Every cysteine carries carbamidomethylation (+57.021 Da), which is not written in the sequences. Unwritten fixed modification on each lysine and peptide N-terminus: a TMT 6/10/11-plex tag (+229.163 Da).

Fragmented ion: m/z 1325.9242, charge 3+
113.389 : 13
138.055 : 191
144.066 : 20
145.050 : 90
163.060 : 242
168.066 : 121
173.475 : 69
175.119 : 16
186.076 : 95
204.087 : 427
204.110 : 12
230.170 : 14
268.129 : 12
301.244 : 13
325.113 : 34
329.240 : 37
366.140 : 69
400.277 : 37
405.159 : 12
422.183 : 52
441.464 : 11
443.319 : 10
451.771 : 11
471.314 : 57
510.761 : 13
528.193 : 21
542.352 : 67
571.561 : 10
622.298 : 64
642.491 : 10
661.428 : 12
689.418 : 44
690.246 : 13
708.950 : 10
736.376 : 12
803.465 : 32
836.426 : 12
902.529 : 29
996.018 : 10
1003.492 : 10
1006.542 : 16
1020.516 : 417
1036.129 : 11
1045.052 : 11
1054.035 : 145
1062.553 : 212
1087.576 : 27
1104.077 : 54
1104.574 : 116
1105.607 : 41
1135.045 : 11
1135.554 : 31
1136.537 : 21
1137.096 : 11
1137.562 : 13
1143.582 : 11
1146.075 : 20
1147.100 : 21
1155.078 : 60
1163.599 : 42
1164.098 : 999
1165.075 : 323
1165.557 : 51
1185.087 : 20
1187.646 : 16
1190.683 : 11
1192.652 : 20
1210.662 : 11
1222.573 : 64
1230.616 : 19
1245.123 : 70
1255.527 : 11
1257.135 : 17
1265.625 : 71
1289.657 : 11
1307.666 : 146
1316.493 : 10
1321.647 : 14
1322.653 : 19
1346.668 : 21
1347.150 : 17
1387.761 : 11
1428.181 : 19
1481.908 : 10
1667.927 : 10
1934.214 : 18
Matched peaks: y1 (175.119); y3 (422.183); y5 (622.298); y7 (836.426); y9 (1020.516); y9²⁺ (510.761); y10 (1135.554); y11 (1222.573); y12 (1321.647); b1 (329.240); b2 (400.277); b3 (471.314); b4 (542.352); b5 (689.418); b6 (803.465); b7 (902.529); y3-NH3 (405.159); y9-NH3 (1003.492); a1 (301.244); a3 (443.319); a5 (661.428); HexNAc fragment (138.055); HexNAc fragment (144.066); HexNAc-2H2O (168.066); HexNAc-H2O (186.076); HexNAc (204.087); HexHexNAc (366.140); Hex2HexNAc (528.193); Y0²⁺ (1062.553); Y1²⁺ (1164.098); Y2²⁺ (1265.625); Y3²⁺ (1346.668); whole tag (230.170); y12 isotope (1322.653)
Putative IDs: {"VAAAFNVSDPSTITVSCR with an N-glycan of about 1851 Da, composition not settled, taking the precursor as the M+1 isotope peak": "90%"}

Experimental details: The sample was prepared from Chlamydomonas reinhardtii. Sample details: material: extracellular vesicles from culture medium. The protease used was trypsin. Instrument: Orbitrap Fusion (fragmentation by HCD).